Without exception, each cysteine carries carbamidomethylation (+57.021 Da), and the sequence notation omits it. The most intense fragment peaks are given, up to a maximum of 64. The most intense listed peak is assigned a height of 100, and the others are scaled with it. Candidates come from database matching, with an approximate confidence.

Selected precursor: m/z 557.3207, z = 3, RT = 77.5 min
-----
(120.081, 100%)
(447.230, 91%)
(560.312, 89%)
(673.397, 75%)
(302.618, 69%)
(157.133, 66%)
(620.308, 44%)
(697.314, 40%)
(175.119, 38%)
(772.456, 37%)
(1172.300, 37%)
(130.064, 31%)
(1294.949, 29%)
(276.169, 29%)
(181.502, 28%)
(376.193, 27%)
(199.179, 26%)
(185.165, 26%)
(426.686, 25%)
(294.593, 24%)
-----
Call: ALESSISPIVILASNR (strong, 90%)
Mass error: -0.5 ppm
Cleavages seen: 6 of 15
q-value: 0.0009
From protein: RuvB-like helicase (ASPBRDRAFT_30720, A0A1L9UH03)
Location: 319-334
Organism: Aspergillus brasiliensis
Precursor neutral mass: 1668.940 Da
Order not fixed by the main ion series: A1-I9, S14-N15
Labelled peaks:
-----
(120.081, 100%) <?>
(447.230, 91%) <y4>
(560.312, 89%) <y5>
(673.397, 75%) <y6>
(302.618, 69%) <?>
(157.133, 66%) <a2>
(620.308, 44%) <?>
(697.314, 40%) <?>
(175.119, 38%) <y1>
(772.456, 37%) <y7>
(1172.300, 37%) <?>
(130.064, 31%) <?>
(1294.949, 29%) <?>
(276.169, 29%) <?>
(181.502, 28%) <?>
(376.193, 27%) <y3>
(199.179, 26%) <?>
(185.165, 26%) <?>
(426.686, 25%) <?>
(294.593, 24%) <?>
-----

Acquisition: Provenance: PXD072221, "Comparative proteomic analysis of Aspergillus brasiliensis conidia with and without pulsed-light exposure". Source organism: Aspergillus brasiliensis CBS 101740. Sample conditions: strain: CBS 101740; material: conidia; treatment: pulsed light; dose: 1.24 J/cm2. Digestion: trypsin. Source instrument: Q Exactive HF.